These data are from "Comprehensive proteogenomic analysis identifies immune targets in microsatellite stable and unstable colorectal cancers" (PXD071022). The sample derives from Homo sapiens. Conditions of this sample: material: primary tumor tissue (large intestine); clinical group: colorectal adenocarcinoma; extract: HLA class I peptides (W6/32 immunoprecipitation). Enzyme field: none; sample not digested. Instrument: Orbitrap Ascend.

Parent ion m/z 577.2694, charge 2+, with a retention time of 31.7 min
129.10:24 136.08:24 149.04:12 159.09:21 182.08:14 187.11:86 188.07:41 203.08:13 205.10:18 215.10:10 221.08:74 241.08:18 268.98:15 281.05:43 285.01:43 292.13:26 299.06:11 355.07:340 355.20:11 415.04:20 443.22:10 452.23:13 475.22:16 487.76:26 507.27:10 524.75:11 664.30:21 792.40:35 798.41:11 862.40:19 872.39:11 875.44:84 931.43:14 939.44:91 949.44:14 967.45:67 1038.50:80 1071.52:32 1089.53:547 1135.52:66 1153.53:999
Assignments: y1 205.10, y2 292.13, y5 664.30, y6 792.40, y7 939.44, y8 1038.50, b2 215.10, b7 862.40, b8 949.44, b8++ 475.22, y7-CH4SO 875.44, b7-CH4SO 798.41, b8-H2O 931.43, a2 187.11, precursor 1153.53, immonium W 159.09
Peptide candidates:
1. DVM(+15.99)KRSESW (90%)
Calculated mass: 1152.5234 Da; Mass error: +0.8 ppm; Bond coverage: 6 of 8; Taxon: Homo sapiens; Precursor neutral mass: 1152.524 Da; Residues the ladder does not order: R5-E7